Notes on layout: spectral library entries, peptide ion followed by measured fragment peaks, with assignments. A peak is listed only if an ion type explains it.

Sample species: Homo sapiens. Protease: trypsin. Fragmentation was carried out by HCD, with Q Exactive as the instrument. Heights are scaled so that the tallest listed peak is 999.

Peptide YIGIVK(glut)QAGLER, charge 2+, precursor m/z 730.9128
101.071	208	imm. Q
102.055	86	imm. E
136.076	913	imm. Y
143.118	162	int IG-CO
171.113	124	int IG
175.119	360	y1
249.160	999	a2
270.181	64	int GIV
277.155	323	b2
304.161	62	y2
334.177	464	b3
342.204	63	int VK(glut)
371.193	76	int K(glut)Q
474.269	173	y4
545.308	230	y5
655.353	64	y6-H2O
656.340	103	y6-NH3
673.364	412	y6
915.495	604	y7
1014.559	599	y8
1127.633	76	y9
1184.665	827	y10
Estimated confidence: 90%

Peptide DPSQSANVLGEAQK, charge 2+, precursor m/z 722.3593
101.071	244	imm. Q
129.103	338	y1-H2O
130.087	123	y1-NH3
147.113	239	y1
185.092	999	a2
186.087	59	int AN
186.124	80	int NV-CO
187.072	112	int GE
195.077	89	b2-H2O
198.087	63	int SQ-H2O
200.103	111	int AQ
213.087	606	b2
214.119	69	int NV
216.098	301	int SQ
240.097	68	int GEA-H2O
257.161	160	y2-H2O
258.109	102	int GEA
258.144	275	y2-NH3
273.119	111	int SAN
275.171	172	y2
282.109	441	b3-H2O
285.156	80	int ANV
295.140	126	int PSQ-H2O
300.119	406	b3
300.155	69	int LGE
313.150	132	int PSQ
346.209	496	y3
371.191	78	int LGEA
372.189	149	int SANV
400.182	88	a4
410.167	209	b4-H2O
428.178	157	b4
475.251	159	y4
497.200	65	b5-H2O
515.212	96	b5
532.273	907	y5
568.235	102	b6-H2O
645.357	628	y6
700.290	58	b7
744.425	308	y7
799.359	107	b8
841.439	59	y8-NH3
858.471	300	y8
929.505	393	y9
999.506	69	y10-NH3
1016.539	673	y10
1127.572	169	y11-NH3
1144.599	99	y11
1214.598	57	y12-NH3
1231.629	208	y12
Estimated confidence: 99%

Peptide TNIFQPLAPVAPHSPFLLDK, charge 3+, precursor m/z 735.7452
101.071	171	imm. Q
110.072	433	imm. H
120.081	999	imm. F
129.102	784	y1-H2O
147.113	90	y1
198.088	62	b2-H2O
199.072	51	b2-NH3
216.098	840	b2
262.139	76	y2
268.166	116	int APV
282.181	208	int PLA
329.182	224	b3
339.203	51	int QPL
660.869	85	y12^2+
696.389	49	y13^2+
732.430	110	y6
801.464	53	y15^2+
819.462	78	y7
1053.573	168	y9
1124.615	59	y10
1320.731	140	y12
Estimated confidence: 99%